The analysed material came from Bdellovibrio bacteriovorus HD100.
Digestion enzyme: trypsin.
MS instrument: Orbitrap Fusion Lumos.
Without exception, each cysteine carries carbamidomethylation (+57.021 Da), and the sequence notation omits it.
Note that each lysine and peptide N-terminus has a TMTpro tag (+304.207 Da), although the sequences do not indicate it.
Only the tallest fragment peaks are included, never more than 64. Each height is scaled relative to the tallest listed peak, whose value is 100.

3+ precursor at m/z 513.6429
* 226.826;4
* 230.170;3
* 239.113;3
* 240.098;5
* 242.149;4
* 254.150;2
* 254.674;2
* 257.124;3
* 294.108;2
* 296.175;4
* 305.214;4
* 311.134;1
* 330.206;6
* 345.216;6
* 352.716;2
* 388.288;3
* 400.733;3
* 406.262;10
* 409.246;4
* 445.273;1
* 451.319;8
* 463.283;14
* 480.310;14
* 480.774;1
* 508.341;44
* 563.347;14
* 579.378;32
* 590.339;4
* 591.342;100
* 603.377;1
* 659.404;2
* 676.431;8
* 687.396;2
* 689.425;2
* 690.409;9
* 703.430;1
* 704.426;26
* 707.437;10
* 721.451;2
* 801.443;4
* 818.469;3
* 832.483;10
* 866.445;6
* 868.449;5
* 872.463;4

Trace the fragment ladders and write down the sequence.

The precursor at m/z 513.6429, charge 3+, has a neutral mass of 1537.907 Da.

Here is the y series, read from the C-terminus and starting from water plus a proton (19.018):
y1 451.319: +432.301 = K(+304.21)
y2 508.341: +57.022 = G
y3 579.378: +71.037 = A
y4 707.437: +128.059 = Q
Mass difference, last y ion to MH+: 831.48 = residues not identified by this step

The b series goes from the N-terminus, and its starting value is a proton (1.007):
b1 406.262: +405.255 = T with the terminal +304.21
b2 463.283: +57.021 = G
b3 591.342: +128.059 = Q
b4 704.426: +113.084 = L/I
b5 832.483: +128.057 = Q

The peptide assignment is TGQIQQAGK, for which the calculated mass is 1537.907 Da. The mass differences alone cannot distinguish L from I.

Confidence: near certain
Identified fragments:
242.149 → int QI
254.674 → y(2) 2+
257.124 → int QQ
305.214 → cleaved tag
406.262 → b(1)
445.273 → b(2)-H2O
451.319 → y(1)
463.283 → b(2)
508.341 → y(2)
563.347 → a(3)
579.378 → y(3)
591.342 → b(3)
676.431 → a(4)
687.396 → b(4)-NH3
689.425 → y(4)-H2O
690.409 → y(4)-NH3
704.426 → b(4)
707.437 → y(4)
818.469 → y(5)-NH3
832.483 → b(5)